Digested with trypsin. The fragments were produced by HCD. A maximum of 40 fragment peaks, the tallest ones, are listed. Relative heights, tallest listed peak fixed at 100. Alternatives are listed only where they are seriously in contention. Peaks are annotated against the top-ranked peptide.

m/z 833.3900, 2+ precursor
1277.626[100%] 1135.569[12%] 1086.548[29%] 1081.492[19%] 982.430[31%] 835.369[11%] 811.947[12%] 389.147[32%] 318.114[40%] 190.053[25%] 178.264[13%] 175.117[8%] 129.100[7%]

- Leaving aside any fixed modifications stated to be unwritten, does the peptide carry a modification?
  Yep: acetylation on the N-terminus and oxidation on M1.

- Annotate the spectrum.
  175.117 → y1+ +R
835.369 → y7+
982.430 → y8+ +F
1081.492 → y9+ +V
1277.626 → y11+ +PV
190.053 → b1+ +[+42.0106]-M[+15.9949]
318.114 → b2+ +Q
389.147 → b3+ +A

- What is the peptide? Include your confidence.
  1. [+42.0106]-M[+15.9949]QAPVVFMNASQER (prob. 0.99)

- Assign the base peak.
  You are looking at y11+ at m/z 1277.626, which corresponds to the last 11 residues (PVVFMNASQER), charge 1+.

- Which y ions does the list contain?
  y1, y7, y8, y9 and y11.

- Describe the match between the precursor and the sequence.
  Calculation gives m/z 833.3898, hence an error of +0.2 ppm.

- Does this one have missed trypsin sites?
  Zero.